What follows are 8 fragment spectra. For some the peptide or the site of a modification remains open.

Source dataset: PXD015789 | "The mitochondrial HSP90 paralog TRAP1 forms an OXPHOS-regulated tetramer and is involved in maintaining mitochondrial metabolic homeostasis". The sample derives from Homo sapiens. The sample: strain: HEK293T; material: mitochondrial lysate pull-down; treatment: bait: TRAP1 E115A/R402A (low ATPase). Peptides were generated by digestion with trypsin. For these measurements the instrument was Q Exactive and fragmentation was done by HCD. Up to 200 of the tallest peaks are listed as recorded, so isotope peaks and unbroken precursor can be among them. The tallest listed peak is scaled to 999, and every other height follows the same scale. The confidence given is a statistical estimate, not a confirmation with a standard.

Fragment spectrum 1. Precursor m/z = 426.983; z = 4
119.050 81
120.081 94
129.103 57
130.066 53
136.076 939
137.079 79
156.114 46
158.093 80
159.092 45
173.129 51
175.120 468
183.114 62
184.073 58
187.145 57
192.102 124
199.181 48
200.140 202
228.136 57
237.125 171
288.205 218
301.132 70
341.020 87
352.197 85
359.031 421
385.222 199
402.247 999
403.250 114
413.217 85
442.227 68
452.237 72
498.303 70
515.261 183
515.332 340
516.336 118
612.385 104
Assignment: YTLHYKTDAPLNIR
Assignment confidence: fairly high
Modifications: none | Monoisotopic mass: 1703.8995 Da | Intensity explained: 75% | Observed mass: 1703.903 Da | Order taken from the database: Y1-H4, Y5-A9
Matched peaks:
175.120	y1
288.205	y2
402.247	y3
515.332	y4
612.385	y5
515.261	b4
158.093	y1-NH3
385.222	y3-NH3
498.303	y4-NH3
237.125	a2
200.140	int(LN-CO)
228.136	int(LN)
301.132	int(HY)
352.197	int(TLH)
136.076	imm. Y
137.079	imm. Y 13C
403.250	y3 13C
516.336	y4 13C

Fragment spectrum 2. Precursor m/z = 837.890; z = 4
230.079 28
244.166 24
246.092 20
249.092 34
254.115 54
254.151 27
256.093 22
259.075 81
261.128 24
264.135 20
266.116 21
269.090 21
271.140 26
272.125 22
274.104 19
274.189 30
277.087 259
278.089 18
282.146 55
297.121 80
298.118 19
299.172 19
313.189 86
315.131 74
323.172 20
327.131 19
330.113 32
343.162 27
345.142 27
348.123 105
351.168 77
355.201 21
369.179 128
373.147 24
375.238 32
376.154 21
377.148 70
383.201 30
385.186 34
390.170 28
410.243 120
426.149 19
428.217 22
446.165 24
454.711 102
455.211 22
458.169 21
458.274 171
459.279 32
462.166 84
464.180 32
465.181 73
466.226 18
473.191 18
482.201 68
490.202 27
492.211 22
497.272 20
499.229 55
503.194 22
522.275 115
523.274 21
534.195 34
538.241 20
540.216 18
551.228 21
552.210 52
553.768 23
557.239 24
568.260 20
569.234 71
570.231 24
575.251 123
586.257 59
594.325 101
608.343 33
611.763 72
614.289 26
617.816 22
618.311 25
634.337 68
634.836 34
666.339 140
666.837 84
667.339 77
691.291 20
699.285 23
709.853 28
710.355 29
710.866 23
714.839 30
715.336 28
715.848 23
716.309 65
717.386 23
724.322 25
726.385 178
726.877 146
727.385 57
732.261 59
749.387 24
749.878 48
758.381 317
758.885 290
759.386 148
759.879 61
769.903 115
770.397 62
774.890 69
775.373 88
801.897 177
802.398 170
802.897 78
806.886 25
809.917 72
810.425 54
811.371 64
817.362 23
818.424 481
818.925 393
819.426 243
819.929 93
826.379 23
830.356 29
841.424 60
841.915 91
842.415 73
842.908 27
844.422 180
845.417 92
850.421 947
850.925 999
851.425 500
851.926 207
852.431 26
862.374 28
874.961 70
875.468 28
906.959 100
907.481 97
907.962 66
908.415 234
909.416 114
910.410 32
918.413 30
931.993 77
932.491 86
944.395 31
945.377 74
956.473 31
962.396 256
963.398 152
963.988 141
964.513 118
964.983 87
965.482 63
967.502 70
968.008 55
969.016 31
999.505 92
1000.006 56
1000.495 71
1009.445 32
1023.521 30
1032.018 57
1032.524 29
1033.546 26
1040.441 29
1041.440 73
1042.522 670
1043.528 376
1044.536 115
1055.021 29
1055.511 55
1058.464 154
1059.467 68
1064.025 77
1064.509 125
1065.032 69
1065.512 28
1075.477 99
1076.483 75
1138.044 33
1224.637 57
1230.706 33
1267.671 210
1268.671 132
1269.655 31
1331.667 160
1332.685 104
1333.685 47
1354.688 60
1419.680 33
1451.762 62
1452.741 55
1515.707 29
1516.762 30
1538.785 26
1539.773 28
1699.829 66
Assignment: NVGNNSFNDIM(+15.99)EANLPSPSPKPTPSSDM(+15.99)TVR
Assignment confidence: high
Modifications: oxidation on M11 and oxidation on M28 | Monoisotopic mass: 3347.5398 Da | Intensity explained: 77% | Observed mass: 3347.531 Da | Order taken from the database: N1-G3, F7-D9, S26-D27, V30-R31
Matched peaks:
274.189	y2
375.238	y3
522.275	y4
724.322	y6
811.371	y7
908.415	y8
454.711	y8(2+)
1009.445	y9
553.768	y10(2+)
617.816	y11(2+)
1331.667	y12
666.339	y12(2+)
709.853	y13(2+)
758.381	y14(2+)
801.897	y15(2+)
1699.829	y16
850.421	y16(2+)
906.959	y17(2+)
963.988	y18(2+)
999.505	y19(2+)
1064.025	y20(2+)
271.140	b3
385.186	b4
499.229	b5
586.257	b6
962.396	b9
1075.477	b10
458.274	y4-CH4SO
844.422	y8-CH4SO
1042.522	y10-CH4SO
1267.671	y12-CH4SO
634.337	y12-CH4SO(2+)
1451.762	y14-CH4SO
726.385	y14-CH4SO(2+)
749.387	y14-H2O(2+)
749.878	y14-NH3(2+)
1538.785	y15-CH4SO
818.424	y16-CH4SO(2+)
841.424	y16-H2O(2+)
841.915	y16-NH3(2+)
874.961	y17-CH4SO(2+)
931.993	y18-CH4SO(2+)
967.502	y19-CH4SO(2+)
1055.021	y20-H2O(2+)
1055.511	y20-NH3(2+)
254.115	b3-NH3
482.201	b5-NH3
568.260	b6-H2O
569.234	b6-NH3
716.309	b7-NH3
830.356	b8-NH3
944.395	b9-H2O
945.377	b9-NH3
1058.464	b10-NH3
230.079	int(ND)
249.092	int(M(+15.99)T)
259.075	int(M(+15.99)E-H2O)
261.128	int(IM(+15.99))
264.135	int(PSP-H2O)
272.125	int(SPS)
277.087	int(M(+15.99)E)
282.146	int(PSP)
297.121	int(EAN-H2O)
299.172	int(ANL)
313.189	int(SPK)
315.131	int(EAN)
330.113	int(M(+15.99)EA-H2O)
343.162	int(NDI)
348.123	int(M(+15.99)EA)
369.179	int(PSPS)
373.147	int(GNNS)
376.154	int(DIM(+15.99))
377.148	int(FND)
390.170	int(IM(+15.99)E)
410.243	int(PSPK)
428.217	int(EANL)
462.166	int(M(+15.99)EAN)
464.180	int(SFND)
594.325	int(PSPSPK)
608.343	int(PSPKPT)
278.089	int(M(+15.99)E) 13C
455.211	y8(2+) 13C
459.279	y4-CH4SO 13C
523.274	y4 13C
634.836	y12-CH4SO(2+) 13C
666.837	y12(2+) 13C
667.339	y12(2+) 13C2
710.355	y13(2+) 13C
758.885	y14(2+) 13C
759.386	y14(2+) 13C2
802.398	y15(2+) 13C
802.897	y15(2+) 13C2
818.925	y16-CH4SO(2+) 13C
819.426	y16-CH4SO(2+) 13C2
819.929	y16-CH4SO(2+) 13C3
842.415	y16-NH3(2+) 13C
850.925	y16(2+) 13C
851.425	y16(2+) 13C2
851.926	y16(2+) 13C3
875.468	y17-CH4SO(2+) 13C
909.416	y8 13C
932.491	y18-CH4SO(2+) 13C
963.398	b9 13C
968.008	y19-CH4SO(2+) 13C
1000.006	y19(2+) 13C
1043.528	y10-CH4SO 13C
1044.536	y10-CH4SO 13C2
1059.467	b10-NH3 13C
1076.483	b10 13C
1268.671	y12-CH4SO 13C

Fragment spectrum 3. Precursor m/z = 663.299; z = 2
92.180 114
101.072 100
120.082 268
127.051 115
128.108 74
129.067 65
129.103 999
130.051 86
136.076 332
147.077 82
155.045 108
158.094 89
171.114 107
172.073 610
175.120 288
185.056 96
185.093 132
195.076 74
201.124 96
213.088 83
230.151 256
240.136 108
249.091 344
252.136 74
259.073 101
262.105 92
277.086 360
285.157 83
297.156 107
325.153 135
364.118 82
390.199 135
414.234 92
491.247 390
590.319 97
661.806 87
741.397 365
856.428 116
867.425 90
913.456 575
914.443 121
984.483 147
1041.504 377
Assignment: M(+15.99)ESGLSDVTKDQ
Assignment confidence: high
Modifications: oxidation on M1 | Monoisotopic mass: 1324.5817 Da | Intensity explained: 24% | Observed mass: 1324.583 Da | Order taken from the database: M1-E2, G4-D7
Matched peaks:
147.077	y1
262.105	y2
390.199	y3
491.247	y4
590.319	y5
277.086	b2
364.118	b3
129.067	y1-H2O
130.051	y1-NH3
213.088	b2-CH4SO
259.073	b2-H2O
249.091	a2
101.072	imm. Q

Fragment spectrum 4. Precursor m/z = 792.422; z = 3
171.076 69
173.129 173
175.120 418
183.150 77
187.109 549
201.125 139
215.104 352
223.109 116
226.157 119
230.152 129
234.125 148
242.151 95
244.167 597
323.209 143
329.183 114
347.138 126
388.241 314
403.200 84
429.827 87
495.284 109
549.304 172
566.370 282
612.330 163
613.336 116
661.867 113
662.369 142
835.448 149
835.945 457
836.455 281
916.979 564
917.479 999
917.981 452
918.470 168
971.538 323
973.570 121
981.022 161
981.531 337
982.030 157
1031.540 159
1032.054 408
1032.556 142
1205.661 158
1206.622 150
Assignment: DVVTKYSNFVSFPLYLNGRR
Assignment confidence: fairly high
Modifications: none | Monoisotopic mass: 2374.2434 Da | Intensity explained: 50% | Observed mass: 2374.244 Da | Order taken from the database: D1-V2, S7-N17, G18-R19
Matched peaks:
175.120	y1
388.241	y3
835.448	y14(2+)
916.979	y15(2+)
981.022	y16(2+)
1031.540	y17(2+)
215.104	b2
971.538	y8-NH3
1205.661	y10-NH3
187.109	a2
917.479	y15(2+) 13C
917.981	y15(2+) 13C2
981.531	y16(2+) 13C
982.030	y16(2+) 13C2

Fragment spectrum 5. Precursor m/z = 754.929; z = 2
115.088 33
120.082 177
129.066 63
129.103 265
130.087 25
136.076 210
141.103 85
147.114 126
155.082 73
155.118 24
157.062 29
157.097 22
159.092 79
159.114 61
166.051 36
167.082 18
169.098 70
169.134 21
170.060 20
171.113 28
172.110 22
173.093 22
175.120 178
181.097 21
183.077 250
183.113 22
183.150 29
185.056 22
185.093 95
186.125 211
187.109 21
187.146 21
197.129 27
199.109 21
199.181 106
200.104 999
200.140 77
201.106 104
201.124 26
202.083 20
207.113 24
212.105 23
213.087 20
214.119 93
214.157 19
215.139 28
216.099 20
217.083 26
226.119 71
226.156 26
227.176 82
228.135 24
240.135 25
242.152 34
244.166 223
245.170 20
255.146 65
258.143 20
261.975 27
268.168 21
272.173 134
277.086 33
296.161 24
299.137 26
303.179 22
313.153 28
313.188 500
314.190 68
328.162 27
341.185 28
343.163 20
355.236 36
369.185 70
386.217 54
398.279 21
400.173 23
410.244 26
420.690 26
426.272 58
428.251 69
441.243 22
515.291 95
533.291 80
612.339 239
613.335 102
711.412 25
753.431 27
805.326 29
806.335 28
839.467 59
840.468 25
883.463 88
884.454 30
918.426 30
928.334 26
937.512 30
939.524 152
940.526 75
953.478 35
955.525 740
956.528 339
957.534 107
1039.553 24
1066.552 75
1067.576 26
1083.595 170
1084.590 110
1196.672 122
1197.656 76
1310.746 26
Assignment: QALSSPSLIVQTHK
Assignment confidence: medium
Observed mass: 1507.843 Da
Matched peaks:
147.114	y1
1196.672	y11
200.104	b2
313.188	b3
129.103	y1-H2O
130.087	y1-NH3
183.077	b2-NH3
296.161	b3-NH3
172.110	a2
201.106	b2 13C
314.190	b3 13C

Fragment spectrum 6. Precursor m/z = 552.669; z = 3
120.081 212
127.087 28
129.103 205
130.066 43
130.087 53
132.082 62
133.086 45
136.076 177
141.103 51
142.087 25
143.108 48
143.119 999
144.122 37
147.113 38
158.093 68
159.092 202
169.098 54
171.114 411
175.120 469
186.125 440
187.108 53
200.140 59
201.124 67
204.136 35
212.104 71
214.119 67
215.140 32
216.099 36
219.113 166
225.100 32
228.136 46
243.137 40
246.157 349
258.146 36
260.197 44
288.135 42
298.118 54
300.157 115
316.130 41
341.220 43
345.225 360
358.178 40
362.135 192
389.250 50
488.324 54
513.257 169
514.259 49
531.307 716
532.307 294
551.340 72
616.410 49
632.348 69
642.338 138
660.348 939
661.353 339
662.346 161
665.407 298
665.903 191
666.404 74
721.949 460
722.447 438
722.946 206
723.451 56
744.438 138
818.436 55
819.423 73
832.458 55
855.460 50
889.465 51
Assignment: NVLGSRVTNVKVTLR
Assignment confidence: fairly high
Modifications: none | Monoisotopic mass: 1654.9842 Da | Intensity explained: 27% | Observed mass: 1654.985 Da | Order taken from the database: N1-V2, G4-V10, T13-L14
Matched peaks:
175.120	y1
389.250	y3
488.324	y4
616.410	y5
665.407	y12(2+)
721.949	y13(2+)
214.119	b2
158.093	y1-NH3
186.125	a2
258.146	int(LGS)
665.903	y12(2+) 13C
666.404	y12(2+) 13C2
722.447	y13(2+) 13C
722.946	y13(2+) 13C2
723.451	y13(2+) 13C3

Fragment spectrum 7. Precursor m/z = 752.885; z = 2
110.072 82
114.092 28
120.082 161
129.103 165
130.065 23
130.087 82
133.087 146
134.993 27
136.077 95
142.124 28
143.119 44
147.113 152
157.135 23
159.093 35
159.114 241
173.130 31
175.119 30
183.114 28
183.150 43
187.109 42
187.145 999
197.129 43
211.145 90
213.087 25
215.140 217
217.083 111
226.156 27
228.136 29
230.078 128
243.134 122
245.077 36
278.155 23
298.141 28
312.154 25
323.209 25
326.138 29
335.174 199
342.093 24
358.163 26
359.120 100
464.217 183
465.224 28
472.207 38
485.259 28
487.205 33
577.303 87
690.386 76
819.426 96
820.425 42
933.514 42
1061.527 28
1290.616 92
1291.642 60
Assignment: TLNDELEIIEGMK
Assignment confidence: high
Modifications: none | Monoisotopic mass: 1503.7491 Da | Intensity explained: 68% | Observed mass: 1503.755 Da | Order taken from the database: T1-L2, N3-L6
Matched peaks:
147.113	y1
278.155	y2
335.174	y3
464.217	y4
577.303	y5
690.386	y6
819.426	y7
1290.616	y11
215.140	b2
129.103	y1-H2O
130.087	y1-NH3
197.129	b2-H2O
312.154	b3-NH3
187.145	a2
217.083	int(DE-CO)
228.136	int(LN)
230.078	int(ND)
243.134	int(EL)
245.077	int(DE)
358.163	int(DEL)
359.120	int(NDE)
472.207	int(LNDE)
485.259	int(ELEI)
487.205	int(DELE)
465.224	y4 13C
820.425	y7 13C

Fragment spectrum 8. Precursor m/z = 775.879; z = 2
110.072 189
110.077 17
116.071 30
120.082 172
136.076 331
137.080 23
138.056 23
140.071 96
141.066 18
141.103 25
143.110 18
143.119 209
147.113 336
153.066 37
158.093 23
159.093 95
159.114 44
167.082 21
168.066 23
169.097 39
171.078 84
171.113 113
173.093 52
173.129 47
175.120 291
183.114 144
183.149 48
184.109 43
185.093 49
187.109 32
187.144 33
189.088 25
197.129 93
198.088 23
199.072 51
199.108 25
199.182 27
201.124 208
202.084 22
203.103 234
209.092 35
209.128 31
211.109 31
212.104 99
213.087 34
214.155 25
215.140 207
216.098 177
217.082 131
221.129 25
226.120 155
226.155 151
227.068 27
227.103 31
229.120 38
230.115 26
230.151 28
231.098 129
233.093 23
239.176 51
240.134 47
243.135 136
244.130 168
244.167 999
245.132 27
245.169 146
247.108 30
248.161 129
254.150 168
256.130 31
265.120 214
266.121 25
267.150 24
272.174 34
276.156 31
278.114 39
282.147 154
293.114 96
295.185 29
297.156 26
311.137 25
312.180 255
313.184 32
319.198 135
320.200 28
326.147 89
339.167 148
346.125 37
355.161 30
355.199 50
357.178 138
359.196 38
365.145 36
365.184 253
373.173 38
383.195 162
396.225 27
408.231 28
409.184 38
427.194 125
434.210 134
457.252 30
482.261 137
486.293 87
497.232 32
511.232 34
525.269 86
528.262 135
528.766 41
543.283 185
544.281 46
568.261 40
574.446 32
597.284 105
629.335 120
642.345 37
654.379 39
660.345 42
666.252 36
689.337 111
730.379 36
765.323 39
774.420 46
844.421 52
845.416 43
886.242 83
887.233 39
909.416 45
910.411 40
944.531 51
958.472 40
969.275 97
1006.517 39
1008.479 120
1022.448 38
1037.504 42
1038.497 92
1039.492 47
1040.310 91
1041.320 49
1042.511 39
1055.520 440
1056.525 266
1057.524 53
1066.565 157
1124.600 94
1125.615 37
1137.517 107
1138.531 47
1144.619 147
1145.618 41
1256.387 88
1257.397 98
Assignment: GLDKEVSYNWDPK
Assignment confidence: high
Modifications: none | Monoisotopic mass: 1549.7413 Da | Intensity explained: 25% | Observed mass: 1549.743 Da | Order taken from the database: G1-L2, D3-K4, S7-W10
Matched peaks:
147.113	y1
244.167	y2
359.196	y3
909.416	y7
1008.479	y8
1137.517	y9
171.113	b2
543.283	b5
642.345	b6
226.155	y2-H2O
396.225	b4-H2O
525.269	b5-H2O
143.119	a2
355.161	int(DKE-H2O)
365.145	int(SYN)
373.173	int(DKE)
136.076	imm. Y
159.093	imm. W
137.080	imm. Y 13C
245.169	y2 13C
544.281	b5 13C
910.411	y7 13C
1138.531	y9 13C